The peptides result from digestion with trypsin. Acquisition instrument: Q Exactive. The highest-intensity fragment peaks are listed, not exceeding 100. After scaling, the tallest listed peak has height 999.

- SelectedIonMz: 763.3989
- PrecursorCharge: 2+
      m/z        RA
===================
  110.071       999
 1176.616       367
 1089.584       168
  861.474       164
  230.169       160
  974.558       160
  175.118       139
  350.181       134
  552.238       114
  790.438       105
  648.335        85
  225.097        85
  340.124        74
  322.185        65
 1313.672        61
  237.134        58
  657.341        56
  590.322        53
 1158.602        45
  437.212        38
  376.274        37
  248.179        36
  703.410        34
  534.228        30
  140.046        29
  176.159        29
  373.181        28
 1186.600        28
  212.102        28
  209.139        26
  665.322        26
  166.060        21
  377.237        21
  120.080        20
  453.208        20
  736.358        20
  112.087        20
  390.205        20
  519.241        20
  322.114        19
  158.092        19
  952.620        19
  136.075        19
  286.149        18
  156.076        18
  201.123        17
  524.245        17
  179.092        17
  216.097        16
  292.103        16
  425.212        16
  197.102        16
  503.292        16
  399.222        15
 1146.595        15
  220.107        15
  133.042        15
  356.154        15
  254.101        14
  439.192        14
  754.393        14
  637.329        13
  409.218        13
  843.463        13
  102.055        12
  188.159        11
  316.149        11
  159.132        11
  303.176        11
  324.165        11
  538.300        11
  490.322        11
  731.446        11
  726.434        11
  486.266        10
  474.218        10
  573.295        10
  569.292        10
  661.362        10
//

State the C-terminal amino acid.
R (arginine).

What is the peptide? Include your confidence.
[+42.0106]-AVHSDIASLSLSQR
Confidence: 0.99

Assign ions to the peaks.
mz,ion
110.071,imm(H)
112.087,imm(R-17)
158.092,y1-17
175.118,y1
197.102,internal-HS-28
201.123,internal-SL
209.139,internal-VH-28
216.097,internal-SQ
225.097,internal-HS
237.134,internal-VH
286.149,y2-17
303.176,y2
316.149,internal-SDI
322.114,internal-HSD-18
322.185,a3
324.165,internal-VHS
340.124,internal-HSD
350.181,b3
373.181,y3-17
390.205,y3
409.218,a4
437.212,b4
439.192,internal-VHSD
453.208,internal-HSDI
486.266,y4-17
503.292,y4
524.245,a5
534.228,b5-18
552.238,b5
573.295,y5-17
590.322,y5
637.329,a6
648.335,y12-18^2
657.341,y12^2
665.322,b6
703.410,y6
736.358,b7
754.393,precursor-18^2
790.438,y7
843.463,y8-18
861.474,y8
974.558,y9
1089.584,y10
1158.602,y11-18
1176.616,y11
1313.672,y12

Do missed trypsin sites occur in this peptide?
Count: 0.

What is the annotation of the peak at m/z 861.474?
m/z 861.474, ion y8, the last 8 residues (ASLSLSQR), charge 1+.

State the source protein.
Immunoglobulin-binding protein 1 (NEMVEDRAFT_v1g238312, A7RHJ2), residues 2 to 15.